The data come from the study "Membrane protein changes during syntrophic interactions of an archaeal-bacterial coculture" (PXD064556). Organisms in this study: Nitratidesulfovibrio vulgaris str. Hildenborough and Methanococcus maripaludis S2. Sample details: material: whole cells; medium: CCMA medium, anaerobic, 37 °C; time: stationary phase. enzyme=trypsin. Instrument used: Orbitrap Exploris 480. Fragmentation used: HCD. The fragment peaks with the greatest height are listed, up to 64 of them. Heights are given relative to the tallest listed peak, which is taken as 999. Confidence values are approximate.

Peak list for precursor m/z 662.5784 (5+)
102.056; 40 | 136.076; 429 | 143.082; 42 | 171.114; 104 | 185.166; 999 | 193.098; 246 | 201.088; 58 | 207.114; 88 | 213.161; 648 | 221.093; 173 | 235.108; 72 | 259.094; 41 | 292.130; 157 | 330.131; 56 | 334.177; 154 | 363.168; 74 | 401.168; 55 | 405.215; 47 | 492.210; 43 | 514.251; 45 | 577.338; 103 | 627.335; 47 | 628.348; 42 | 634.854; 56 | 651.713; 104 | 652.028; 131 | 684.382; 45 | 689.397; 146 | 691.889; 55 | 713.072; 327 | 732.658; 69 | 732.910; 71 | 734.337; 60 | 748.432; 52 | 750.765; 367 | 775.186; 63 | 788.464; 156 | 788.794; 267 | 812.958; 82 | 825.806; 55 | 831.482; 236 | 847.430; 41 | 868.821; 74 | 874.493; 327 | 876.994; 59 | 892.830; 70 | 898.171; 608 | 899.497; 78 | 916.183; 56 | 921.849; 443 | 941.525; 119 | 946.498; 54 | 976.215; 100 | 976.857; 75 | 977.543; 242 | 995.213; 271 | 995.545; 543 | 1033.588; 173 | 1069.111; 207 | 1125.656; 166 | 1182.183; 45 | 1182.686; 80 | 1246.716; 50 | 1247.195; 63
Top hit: IVIGYAAEEILALAEKEKVDLIIMGTHGRR [99%]
PTMs: none; Chemical formula: C148H250N40O43S; Calculated mass: 3307.8326 Da; Precursor error: +6.9 ppm; Bond coverage: 18 of 29; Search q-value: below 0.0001; From protein: Universal stress protein (DVU_1030, Q72D99); Taxon: Nitratidesulfovibrio vulgaris; Order not shown by the fragments: I1-V2, L13-A14, L21-R30
Assignments:
m/z 102.056: immonium E
m/z 136.076: immonium Y
m/z 143.082: internal-AA
m/z 171.114: internal-IG
m/z 185.166: a2+
m/z 193.098: internal-GY-CO
m/z 201.088: internal-AE
m/z 207.114: internal-YA-CO
m/z 213.161: b2+
m/z 221.093: internal-GY
m/z 235.108: internal-YA
m/z 259.094: internal-EE
m/z 292.130: internal-GYA
m/z 330.131: internal-AEE
m/z 334.177: internal-IGY
m/z 363.168: internal-GYAA
m/z 401.168: internal-AAEE
m/z 405.215: internal-IGYA
m/z 577.338: y10++
m/z 634.854: y11++
m/z 684.382: y12++
m/z 689.397: y18+++
m/z 713.072: y19+++
m/z 748.432: y13++
m/z 750.765: y20+++
m/z 788.464: y21+++
m/z 788.794: y21+++ isotope
m/z 812.958: y14++
m/z 831.482: y22+++
m/z 874.493: y23+++
m/z 876.994: y15++
m/z 898.171: y24+++
m/z 921.849: y25+++
m/z 941.525: y16++
m/z 946.498: b9+
m/z 976.215: y26+++
m/z 995.213: y27+++
m/z 995.545: y27+++ isotope
m/z 1033.588: y18++
m/z 1069.111: y19++
m/z 1125.656: y20++
m/z 1182.183: y21++
m/z 1182.686: b22-H2O++
m/z 1246.716: y22++